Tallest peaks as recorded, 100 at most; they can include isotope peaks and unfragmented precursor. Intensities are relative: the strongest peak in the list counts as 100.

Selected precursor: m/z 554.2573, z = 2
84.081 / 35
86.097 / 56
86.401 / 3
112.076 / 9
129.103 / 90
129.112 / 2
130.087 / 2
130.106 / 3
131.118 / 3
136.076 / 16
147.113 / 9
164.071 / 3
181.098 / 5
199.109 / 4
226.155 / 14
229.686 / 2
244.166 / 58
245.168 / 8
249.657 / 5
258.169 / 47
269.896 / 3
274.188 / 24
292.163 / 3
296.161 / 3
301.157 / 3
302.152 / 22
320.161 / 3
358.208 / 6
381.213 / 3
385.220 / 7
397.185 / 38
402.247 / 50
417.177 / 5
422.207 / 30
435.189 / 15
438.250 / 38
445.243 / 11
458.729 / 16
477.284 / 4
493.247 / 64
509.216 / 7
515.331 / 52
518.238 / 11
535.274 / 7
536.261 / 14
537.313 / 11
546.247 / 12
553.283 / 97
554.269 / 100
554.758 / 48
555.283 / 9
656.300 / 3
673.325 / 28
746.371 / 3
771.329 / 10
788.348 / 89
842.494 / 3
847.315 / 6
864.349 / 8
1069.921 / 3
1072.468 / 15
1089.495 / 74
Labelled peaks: 147.113 -> y1+ +K, 244.166 -> y2+ +P, 358.208 -> y3+ +N, 445.243 -> y4+ +S, 673.325 -> y6+ +NN, 788.348 -> y7+ +D, 458.729 -> y8++ +K, 320.161 -> b2+ +(+27.99)-YK, 435.189 -> b3+ +D, 864.349 -> b7+, 129.103 -> y1-H2O+, 130.087 -> y1-NH3+, 226.155 -> y2-H2O+, 656.300 -> y6-NH3+, 771.329 -> y7-NH3+, 302.152 -> b2-H2O+, 417.177 -> b3-H2O+, 847.315 -> b7-NH3+, 164.071 -> a1+, 292.163 -> a2+, 84.081 -> immonium K-NH3, 136.076 -> immonium Y, 130.106 -> y1-H2O+ isotope, 245.168 -> y2+ isotope
Assignment: (+27.99)-YKDNNSNPK (prob. 90%)
PTMs: formylation on the N-terminus
Mass error: +0.7 ppm
Bonds covered: 7 of 8
Protein: Conserved repeat domain protein (Fjoh_3952, A5FCV7)
Organism: Flavobacterium johnsoniae
Neutral mass: 1106.500 Da
Order not shown by the fragments: none

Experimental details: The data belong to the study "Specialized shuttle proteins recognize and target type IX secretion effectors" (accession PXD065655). The sample was prepared from Flavobacterium johnsoniae. The sample: strain: CJ1827 (streptomycin-resistant derivative of ATCC 17061); material: cell lysate; medium: Casitone Yeast Extract (CYE); extract: anti-GFP co-immunoprecipitation after DSSO cross-linking. Cleaved with trypsin. The instrument in this experiment was Q Exactive Plus. Fragment peaks have been charge-reduced to 1+ wherever their charge could be determined.